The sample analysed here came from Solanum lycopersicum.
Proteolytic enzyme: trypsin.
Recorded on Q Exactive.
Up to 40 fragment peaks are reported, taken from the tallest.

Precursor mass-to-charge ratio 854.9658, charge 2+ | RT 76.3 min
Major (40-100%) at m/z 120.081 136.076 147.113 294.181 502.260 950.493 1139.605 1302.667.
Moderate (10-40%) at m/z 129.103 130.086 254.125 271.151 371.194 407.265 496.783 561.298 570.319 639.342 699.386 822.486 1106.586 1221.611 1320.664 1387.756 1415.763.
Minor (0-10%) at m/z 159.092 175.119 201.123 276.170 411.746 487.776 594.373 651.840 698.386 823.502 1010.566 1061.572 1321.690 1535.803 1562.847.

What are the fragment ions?
147.113 = y1; 294.181 = y2; 407.265 = y3; 271.151 = b2; 594.373 = b5; 822.486 = b7; 411.746 = b7^2; 1010.566 = b9; 1139.605 = b10; 1302.667 = b11; 651.840 = b11^2; 1415.763 = b12; 129.103 = y1-18; 130.086 = y1-17; 276.170 = y2-18; 254.125 = b2-17; 496.783 = b9-18^2; 561.298 = b10-18^2; 1387.756 = a12; 120.081 = Imm-F; 136.076 = Imm-Y

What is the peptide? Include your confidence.
#1 NRPIIIDSTEYIFK [0.99]

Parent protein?
Coatomer subunit alpha (LOC101251283, K4BVH7), residues 589 to 602.

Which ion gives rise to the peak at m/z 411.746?
m/z 411.746 corresponds to b7^2, i.e. the first 7 residues (NRPIIID), charge 2+.

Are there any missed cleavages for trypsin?
The peptide contains none.

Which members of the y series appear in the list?
y1, y2 and y3.